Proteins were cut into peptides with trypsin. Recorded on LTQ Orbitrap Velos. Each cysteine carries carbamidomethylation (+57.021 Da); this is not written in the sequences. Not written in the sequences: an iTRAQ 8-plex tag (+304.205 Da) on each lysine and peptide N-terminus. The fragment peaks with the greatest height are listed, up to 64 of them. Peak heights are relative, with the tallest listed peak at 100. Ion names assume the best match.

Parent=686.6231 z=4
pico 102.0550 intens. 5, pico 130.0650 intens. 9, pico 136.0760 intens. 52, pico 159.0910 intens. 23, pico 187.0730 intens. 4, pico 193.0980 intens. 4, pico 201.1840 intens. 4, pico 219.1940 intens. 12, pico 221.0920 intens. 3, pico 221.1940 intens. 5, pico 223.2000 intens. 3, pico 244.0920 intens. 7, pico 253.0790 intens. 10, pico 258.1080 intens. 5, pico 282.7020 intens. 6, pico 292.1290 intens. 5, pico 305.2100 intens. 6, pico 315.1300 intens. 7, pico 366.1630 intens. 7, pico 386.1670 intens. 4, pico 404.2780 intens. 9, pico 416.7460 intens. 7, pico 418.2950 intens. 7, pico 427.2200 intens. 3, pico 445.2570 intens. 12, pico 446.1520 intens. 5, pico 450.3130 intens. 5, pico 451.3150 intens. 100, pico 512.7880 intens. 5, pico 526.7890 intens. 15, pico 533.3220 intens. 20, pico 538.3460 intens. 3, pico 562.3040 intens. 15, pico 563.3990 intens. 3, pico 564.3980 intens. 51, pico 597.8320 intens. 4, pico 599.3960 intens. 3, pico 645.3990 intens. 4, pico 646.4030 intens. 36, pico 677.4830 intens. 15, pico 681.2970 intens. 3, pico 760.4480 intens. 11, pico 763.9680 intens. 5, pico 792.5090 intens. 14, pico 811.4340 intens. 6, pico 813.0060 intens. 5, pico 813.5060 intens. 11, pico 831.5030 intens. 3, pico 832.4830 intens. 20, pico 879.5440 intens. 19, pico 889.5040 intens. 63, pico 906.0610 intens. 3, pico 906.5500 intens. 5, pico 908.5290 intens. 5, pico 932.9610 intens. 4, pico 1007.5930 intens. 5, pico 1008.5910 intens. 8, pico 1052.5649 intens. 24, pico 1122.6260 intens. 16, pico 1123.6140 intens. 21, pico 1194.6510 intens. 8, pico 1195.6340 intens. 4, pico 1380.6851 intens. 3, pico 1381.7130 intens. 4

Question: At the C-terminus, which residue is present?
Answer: Lysine, K.

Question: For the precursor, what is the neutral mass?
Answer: Result 2742.463 Da; calc: (m/z − 1.00728) × 4.

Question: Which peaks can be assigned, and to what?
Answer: 451.3150 y1; 889.5040 b5; 136.0760 immonium Y; 564.3980 y2; 646.4030 b3; 1052.5649 b6; 159.0910 immonium W; 1123.6140 b7; 533.3220 b2; 832.4830 b4; 879.5440 y5; 1122.6260 y7; 677.4830 y3; 792.5090 y4; 1194.6510 b8; 1008.5910 y6; 418.2950 b1; 315.1300 internal GEQ; 244.0920 internal NE; 282.7020 y2^2; 305.2100 tag ion; 292.1290 internal GYA; 258.1080 internal EQ; 446.1520 internal NESD; 102.0550 immonium E; 386.1670 internal AGEQ; 193.0980 internal GY-CO; 1380.6851 b10; 221.0920 internal GY

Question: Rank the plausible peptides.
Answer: LDLWGYAAGEQLNESDLLK (0.99)

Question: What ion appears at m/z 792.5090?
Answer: The peak at m/z 792.5090 belongs to y4, i.e. the last 4 residues (DLLK), charge 1+.